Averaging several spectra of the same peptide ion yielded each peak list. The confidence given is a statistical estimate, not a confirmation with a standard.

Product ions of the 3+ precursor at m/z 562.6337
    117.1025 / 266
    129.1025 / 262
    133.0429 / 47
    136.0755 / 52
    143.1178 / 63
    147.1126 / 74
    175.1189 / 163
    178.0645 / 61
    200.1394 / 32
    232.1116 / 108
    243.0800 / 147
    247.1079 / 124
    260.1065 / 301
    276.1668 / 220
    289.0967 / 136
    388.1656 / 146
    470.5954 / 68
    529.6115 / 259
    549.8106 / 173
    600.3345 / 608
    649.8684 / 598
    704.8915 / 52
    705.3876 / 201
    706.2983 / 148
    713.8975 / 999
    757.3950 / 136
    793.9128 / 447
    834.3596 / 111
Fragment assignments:
175.1189,y1
757.3950,y7
549.8106,y10^2
600.3345,y11^2
649.8684,y12^2
713.8975,y13^2
793.9128,y14^2
529.6115,y14^3
260.1065,b2
388.1656,b3
704.8915,y13-H2O^2
705.3876,y13-NH3^2
232.1116,a2
289.0967,C(cam)Q internal
133.0429,Imm-C(cam)
Peptide candidates:
#1 VC(cam)QVTGKRPVTGNNR	high
Modifications: carbamidomethylation on C2; Formula: C68H120N26O22S; Protein match: Large ribosomal subunit protein bL28 (rpmB, P0A7M2); Protein positions: 4-18; Species: Escherichia coli; Stretches of unproven order: G6-R8, P9-N14

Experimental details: Sample source (organism): Escherichia coli. Fragmentation method: HCD.